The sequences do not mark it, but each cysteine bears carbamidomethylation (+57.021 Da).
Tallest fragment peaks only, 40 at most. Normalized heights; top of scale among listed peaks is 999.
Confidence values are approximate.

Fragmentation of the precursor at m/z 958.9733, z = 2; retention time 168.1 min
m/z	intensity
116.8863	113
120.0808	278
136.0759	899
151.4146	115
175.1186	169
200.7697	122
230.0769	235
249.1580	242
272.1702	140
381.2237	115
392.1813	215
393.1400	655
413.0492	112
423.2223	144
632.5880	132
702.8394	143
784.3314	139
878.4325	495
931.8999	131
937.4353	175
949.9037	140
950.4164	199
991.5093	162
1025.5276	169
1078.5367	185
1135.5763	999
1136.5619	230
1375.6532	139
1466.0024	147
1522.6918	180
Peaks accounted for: 1135.5763 = y10, 136.0759 = imm. Y, 393.1400 = internal DYN, 878.4325 = y7, 249.1580 = a2, 392.1813 = b3, 1078.5367 = y9, 175.1186 = y1, 991.5093 = y8
Leading candidate: LYDYNLGSITESSLWR, probability 0.90
Chemical formula: C87H129N21O28
Precursor mass error: +0.2 ppm
Intensity explained: 55%
Backbone bonds with an ion: 6 of 15
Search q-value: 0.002

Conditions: Organism: Macaca mulatta. The sample: material: cerebrospinal fluid. The digestion used trypsin. The mass spectrometer used was Q Exactive, with HCD as the fragmentation method.